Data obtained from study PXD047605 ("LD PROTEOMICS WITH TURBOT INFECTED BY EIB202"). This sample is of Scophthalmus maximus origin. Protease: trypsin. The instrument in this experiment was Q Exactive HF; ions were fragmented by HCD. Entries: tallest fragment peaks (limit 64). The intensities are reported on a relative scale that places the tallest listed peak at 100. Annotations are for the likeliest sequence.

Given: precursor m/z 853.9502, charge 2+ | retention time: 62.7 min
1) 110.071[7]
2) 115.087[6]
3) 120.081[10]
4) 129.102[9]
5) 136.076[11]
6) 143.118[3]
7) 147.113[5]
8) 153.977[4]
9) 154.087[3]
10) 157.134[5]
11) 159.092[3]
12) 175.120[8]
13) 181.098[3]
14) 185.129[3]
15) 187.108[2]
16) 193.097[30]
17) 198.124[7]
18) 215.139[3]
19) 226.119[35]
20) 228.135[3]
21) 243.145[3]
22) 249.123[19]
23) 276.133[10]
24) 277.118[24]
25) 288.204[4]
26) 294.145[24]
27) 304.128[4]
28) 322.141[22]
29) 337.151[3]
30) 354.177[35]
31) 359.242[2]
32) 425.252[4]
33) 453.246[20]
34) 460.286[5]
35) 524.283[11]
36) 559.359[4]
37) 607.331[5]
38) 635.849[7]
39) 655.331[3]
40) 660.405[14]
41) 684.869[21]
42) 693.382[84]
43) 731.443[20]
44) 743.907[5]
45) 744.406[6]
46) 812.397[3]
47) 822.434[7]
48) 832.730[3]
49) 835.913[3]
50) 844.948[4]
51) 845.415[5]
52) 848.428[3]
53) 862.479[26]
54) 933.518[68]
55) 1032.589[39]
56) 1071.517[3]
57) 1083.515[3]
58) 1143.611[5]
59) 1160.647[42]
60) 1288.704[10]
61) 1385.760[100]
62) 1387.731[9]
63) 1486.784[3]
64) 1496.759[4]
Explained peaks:
y1: 175.120
y2: 288.204
y3: 359.242
y4: 460.286
y5: 559.359
y6: 660.405
y7: 731.443
y8: 862.479
y9: 933.518
y10: 1032.589
y11: 1160.647
y12: 1288.704
y13: 1385.760
y13++: 693.382
y14++: 743.907
b2: 322.141
b7: 845.415
y11-NH3: 1143.611
y12-H2O++: 635.849
y13-NH3++: 684.869
b2-H2O: 304.128
a1: 193.097
a2: 294.145
precursor-H2O++: 844.948
internal AL-CO: 157.134
internal AL: 185.129
internal PQ-CO: 198.124
internal PQ: 226.119
internal QV: 228.135
internal PQQ: 354.177
internal PQQV: 453.246
internal PQQVA: 524.283
Imm-Y: 136.076
y14++ isotope: 744.406
Possible peptides: {"(cam)-YTPQQVAMATVTALR": "probable, 85%"}
Mods: carbamidomethylation on the N-terminus
Formula: C74H123N21O23S
Mass error: +2.2 ppm
Cleavages seen: 14 of 14
Precursor neutral mass: 1705.886 Da
Order not shown by the fragments: none